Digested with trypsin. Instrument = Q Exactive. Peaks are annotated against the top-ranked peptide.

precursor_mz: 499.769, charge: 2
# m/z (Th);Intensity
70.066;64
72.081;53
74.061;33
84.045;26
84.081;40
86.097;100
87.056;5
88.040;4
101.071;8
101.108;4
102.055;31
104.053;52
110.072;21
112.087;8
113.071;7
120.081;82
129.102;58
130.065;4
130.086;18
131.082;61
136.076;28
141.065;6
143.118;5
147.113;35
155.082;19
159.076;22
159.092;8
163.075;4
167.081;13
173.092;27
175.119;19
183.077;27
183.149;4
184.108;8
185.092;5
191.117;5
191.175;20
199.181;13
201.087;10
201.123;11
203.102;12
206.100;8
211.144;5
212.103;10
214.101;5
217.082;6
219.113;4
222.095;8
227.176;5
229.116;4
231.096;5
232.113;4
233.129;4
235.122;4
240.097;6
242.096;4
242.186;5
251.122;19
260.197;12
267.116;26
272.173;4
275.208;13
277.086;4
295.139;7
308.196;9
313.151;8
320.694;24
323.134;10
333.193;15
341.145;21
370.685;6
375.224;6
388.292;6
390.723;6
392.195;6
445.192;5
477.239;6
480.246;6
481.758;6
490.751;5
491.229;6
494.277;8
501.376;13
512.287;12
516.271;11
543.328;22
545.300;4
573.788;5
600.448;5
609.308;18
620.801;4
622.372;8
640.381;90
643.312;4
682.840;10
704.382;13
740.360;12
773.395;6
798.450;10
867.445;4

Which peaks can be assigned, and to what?
147.113 → y1 +K
333.193 → y2 +W
543.328 → y4 +PL
640.381 → y5 +P
320.694 → y5 2+
798.450 → y7 +GT
201.087 → b2 +EA
129.102 → y1-H2O
130.086 → y1-NH3
390.723 → y7-H2O 2+
183.077 → b2-H2O
240.097 → b3-H2O
341.145 → b4-H2O
102.055 → a1
173.092 → a2
308.196 → internal PPL
494.277 → internal PPLW
70.066 → Imm-P
74.061 → Imm-T
84.045 → Imm-E-H2O
84.081 → Imm-K-NH3
86.097 → Imm-L/I
101.108 → Imm-K
159.092 → Imm-W

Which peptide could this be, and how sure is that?
EAGTPPLWK (confidence 99%)

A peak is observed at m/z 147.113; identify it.
Peak at m/z 147.113, assigned y1: the last residue (K), charge 1+.

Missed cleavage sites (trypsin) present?
None present.

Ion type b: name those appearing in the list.
b2.